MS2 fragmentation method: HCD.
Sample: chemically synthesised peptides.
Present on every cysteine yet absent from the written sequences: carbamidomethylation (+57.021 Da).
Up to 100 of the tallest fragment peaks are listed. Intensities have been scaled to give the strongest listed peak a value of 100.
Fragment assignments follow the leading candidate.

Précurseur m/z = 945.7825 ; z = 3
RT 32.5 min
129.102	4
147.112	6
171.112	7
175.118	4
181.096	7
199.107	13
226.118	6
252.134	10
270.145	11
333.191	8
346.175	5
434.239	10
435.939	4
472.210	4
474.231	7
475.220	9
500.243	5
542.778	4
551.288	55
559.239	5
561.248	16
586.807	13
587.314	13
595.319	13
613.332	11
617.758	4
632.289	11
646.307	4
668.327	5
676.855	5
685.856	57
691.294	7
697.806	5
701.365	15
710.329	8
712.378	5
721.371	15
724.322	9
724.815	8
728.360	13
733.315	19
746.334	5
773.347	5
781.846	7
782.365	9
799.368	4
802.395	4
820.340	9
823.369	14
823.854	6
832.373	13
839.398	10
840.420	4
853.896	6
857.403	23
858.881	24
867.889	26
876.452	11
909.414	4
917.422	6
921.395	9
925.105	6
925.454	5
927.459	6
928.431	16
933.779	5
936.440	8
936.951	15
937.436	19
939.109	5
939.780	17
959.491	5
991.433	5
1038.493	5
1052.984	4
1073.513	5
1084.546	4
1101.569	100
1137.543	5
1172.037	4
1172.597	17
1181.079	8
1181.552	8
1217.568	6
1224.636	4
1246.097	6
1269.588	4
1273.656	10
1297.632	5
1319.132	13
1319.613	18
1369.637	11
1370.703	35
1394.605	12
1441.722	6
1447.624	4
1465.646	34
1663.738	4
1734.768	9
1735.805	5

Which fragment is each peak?
  129.10 y1-H2O
  147.11 y1
  171.11 a2
  181.10 b2-H2O
  199.11 b2
  226.12 internal-PQ
  252.13 internal-APT-H2O
  270.15 internal-APT
  333.19 y2
  346.18 b3
  434.24 y3
  475.22 b4
  542.78 y9-NH3++
  551.29 y9++
  586.81 y10++
  587.31 y10++ M+1
  676.86 y12-H2O++
  685.86 y12++
  691.29 b6
  697.81 b12++
  712.38 y13-H2O++
  721.37 y13++
  724.32 b13-H2O++
  724.82 b13-NH3++
  733.32 b13++
  773.35 b14-NH3++
  781.85 b14++
  820.34 b7
  823.37 b15-H2O++
  823.85 b15-NH3++
  832.37 b15++
  858.88 b16-H2O++
  867.89 b16++
  876.45 y7
  921.40 b8
  939.78 parent-H2O+++
  1084.55 y9-NH3
  1101.57 y9
  1137.54 y20++
  1172.04 y21-H2O++
  1172.60 y10
  1181.08 y21++
  1273.66 y11
  1319.13 y23++
  1369.64 y24++
  1370.70 y12
  1394.61 b12
  1441.72 y13
  1447.62 b13-H2O
  1465.65 b13
  1663.74 b15
  1734.77 b16

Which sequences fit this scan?
PTFESEETKDTEAPTAPQNSQLTWK (99%)